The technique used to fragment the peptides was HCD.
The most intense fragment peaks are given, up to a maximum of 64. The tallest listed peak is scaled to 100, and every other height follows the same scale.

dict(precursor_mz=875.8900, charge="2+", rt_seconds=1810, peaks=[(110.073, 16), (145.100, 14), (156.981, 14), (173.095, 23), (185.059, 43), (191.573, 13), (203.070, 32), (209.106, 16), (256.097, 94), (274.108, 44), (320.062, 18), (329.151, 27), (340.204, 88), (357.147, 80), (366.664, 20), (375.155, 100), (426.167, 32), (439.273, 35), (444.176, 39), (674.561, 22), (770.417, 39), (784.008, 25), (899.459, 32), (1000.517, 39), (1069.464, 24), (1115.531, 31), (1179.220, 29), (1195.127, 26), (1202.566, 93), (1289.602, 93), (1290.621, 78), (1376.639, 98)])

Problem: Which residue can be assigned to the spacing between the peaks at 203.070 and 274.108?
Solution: Gap 71.038: alanine (A), residue mass 71.037.

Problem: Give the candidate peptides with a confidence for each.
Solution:
1) DSATSSSDTETTEVHAL: 99%

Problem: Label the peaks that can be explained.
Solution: 375.155 (b4), 1376.639 (y13), 256.097 (b3-H2O), 1289.602 (y12), 1202.566 (y11), 340.204 (y3), 357.147 (b4-H2O), 274.108 (b3), 185.059 (b2-H2O), 770.417 (y7), 444.176 (b5-H2O), 1000.517 (y9), 439.273 (y4), 899.459 (y8), 203.070 (b2), 1115.531 (y10), 173.095 (int. AT), 110.073 (H immonium), 209.106 (int. HA), 145.100 (int. AT-CO)

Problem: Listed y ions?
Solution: y3, y4, y7, y8, y9, y10, y11, y12 and y13.

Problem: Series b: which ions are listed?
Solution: b2, b3 and b4.

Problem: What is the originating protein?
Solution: Chloride channel protein 2 (CLCN2, P51788), residues 859 to 875.